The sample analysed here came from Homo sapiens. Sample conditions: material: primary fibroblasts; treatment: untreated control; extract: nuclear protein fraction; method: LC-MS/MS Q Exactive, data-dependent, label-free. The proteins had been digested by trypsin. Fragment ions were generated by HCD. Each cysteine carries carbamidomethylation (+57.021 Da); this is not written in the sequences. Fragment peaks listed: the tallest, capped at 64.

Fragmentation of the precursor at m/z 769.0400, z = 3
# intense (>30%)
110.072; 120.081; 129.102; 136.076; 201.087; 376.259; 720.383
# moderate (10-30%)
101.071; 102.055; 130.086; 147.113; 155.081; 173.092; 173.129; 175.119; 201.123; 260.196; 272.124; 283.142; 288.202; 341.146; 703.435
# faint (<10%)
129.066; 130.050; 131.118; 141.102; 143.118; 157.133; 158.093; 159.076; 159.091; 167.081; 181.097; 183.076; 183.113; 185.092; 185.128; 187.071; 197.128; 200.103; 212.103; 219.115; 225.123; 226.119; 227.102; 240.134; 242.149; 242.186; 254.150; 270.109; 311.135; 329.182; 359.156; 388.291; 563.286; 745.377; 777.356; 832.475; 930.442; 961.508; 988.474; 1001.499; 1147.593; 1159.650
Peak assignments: 147.113 y1 +K, 260.196 y2 +L, 388.291 y3 +K, 703.435 y6 +SEV, 832.475 y7 +E, 1147.593 y9 +WE, 201.087 b2 +AE, 272.124 b3 +A, 359.156 b4 +S, 129.102 y1-H2O, 130.086 y1-NH3, 242.186 y2-H2O, 183.076 b2-H2O, 341.146 b4-H2O, 173.092 a2, 200.103 int(AGA), 329.182 int(SIQ), 101.071 imm Q, 102.055 imm E, 159.091 imm W
Candidate: AEASIQAGAGDGEWEESEVKLK with an M+1 precursor
Match confidence: high
Other possibilities: none in contention
PTMs: none; Elemental formula: C98H154N26O38; Calculated mass: 2303.0917 Da; Intensity explained: 39%; Bonds covered: 9 of 21; Organism: Homo sapiens; Order not shown by the fragments: A1-E2, I5-E13, W14-E15, S17-V19